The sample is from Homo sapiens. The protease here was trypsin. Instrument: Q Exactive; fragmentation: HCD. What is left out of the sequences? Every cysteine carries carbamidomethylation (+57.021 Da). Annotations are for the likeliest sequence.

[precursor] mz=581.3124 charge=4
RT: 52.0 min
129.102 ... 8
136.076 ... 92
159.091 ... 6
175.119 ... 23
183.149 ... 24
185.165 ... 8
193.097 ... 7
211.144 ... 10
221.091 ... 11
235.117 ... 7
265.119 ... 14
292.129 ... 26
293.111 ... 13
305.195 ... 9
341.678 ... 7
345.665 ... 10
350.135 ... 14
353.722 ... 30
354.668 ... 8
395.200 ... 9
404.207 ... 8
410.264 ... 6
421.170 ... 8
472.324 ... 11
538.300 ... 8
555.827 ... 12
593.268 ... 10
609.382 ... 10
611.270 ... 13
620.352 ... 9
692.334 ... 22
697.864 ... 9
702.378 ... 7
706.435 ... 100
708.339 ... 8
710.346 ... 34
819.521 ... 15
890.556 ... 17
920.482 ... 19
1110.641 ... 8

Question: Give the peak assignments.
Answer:
175.119: y1 +R
472.324: y4 +AIL
609.382: y5 +H
305.195: y5^2+
706.435: y6 +P
353.722: y6^2+
819.521: y7 +L
410.264: y7^2+
890.556: y8 +A
1110.641: y10 +GY
555.827: y10^2+
620.352: y11^2+ +E
538.300: y14^3+ +PIY
710.346: b7
404.207: b8^2+ +P
920.482: b9 +I
593.268: b6-H2O
692.334: b7-H2O
395.200: b8-H2O^2+
183.149: internal PI-CO
193.097: internal GY-CO
211.144: internal PI
221.091: internal GY
235.117: internal PH
265.119: internal YE-CO
292.129: internal GYA
293.111: internal YE
350.135: internal YEG
421.170: internal EGYA
136.076: imm. Y

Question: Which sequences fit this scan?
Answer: DGVTHTVPIYEGYALPHAILR
Confidence in the match: 0.99
Other candidates: none

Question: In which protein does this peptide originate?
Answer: Actin, cytoplasmic 2 (ACTG1, P63261), residues 157 to 177; number of other genes with the same peptide: 1.